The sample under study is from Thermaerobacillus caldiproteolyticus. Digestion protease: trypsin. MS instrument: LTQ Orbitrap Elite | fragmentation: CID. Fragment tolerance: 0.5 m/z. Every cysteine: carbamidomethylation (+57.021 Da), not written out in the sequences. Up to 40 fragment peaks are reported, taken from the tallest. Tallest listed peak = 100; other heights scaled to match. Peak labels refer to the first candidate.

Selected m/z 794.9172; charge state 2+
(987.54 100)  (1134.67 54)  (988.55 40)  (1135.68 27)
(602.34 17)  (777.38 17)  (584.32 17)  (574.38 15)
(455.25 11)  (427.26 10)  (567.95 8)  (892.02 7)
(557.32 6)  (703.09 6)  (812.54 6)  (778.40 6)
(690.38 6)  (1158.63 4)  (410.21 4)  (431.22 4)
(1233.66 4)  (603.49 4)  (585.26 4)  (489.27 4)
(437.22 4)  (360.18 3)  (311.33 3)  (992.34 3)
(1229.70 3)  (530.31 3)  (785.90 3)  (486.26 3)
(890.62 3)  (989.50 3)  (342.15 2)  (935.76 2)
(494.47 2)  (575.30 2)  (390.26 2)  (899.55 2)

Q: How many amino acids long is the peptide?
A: 16 residues long.

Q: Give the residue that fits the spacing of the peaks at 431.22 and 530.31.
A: For a gap of 99.09, the match is valine (V), with residue mass 99.07.

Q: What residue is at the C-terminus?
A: R, arginine.

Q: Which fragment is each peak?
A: 360.18 = y3+ | 431.22 = y4+ | 530.31 = y5+ | 690.38 = y6+ | 777.38 = y7+ | 890.62 = y8+ | 987.54 = y9+ | 494.47 = y9++ | 1134.67 = y10+ | 567.95 = y10++ | 1233.66 = y11+ | 703.09 = y14++ | 455.25 = b6+ | 602.34 = b7+ | 812.54 = b9+ | 899.55 = b10+ | 1158.63 = b12+ | 1229.70 = b13+ | 342.15 = y3-H2O+ | 437.22 = b6-H2O+ | 584.32 = b7-H2O+ | 427.26 = a6+ | 574.38 = a7+ | 785.90 = precursor-H2O++ | 585.26 = b7-H2O+ iso1 | 603.49 = b7+ iso1 | 778.40 = y7+ iso1 | 988.55 = y9+ iso1 | 1135.68 = y10+ iso1

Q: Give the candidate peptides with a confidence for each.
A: ALGGGVFPISCVAANR
Certainty: 0.99
Alternatives: none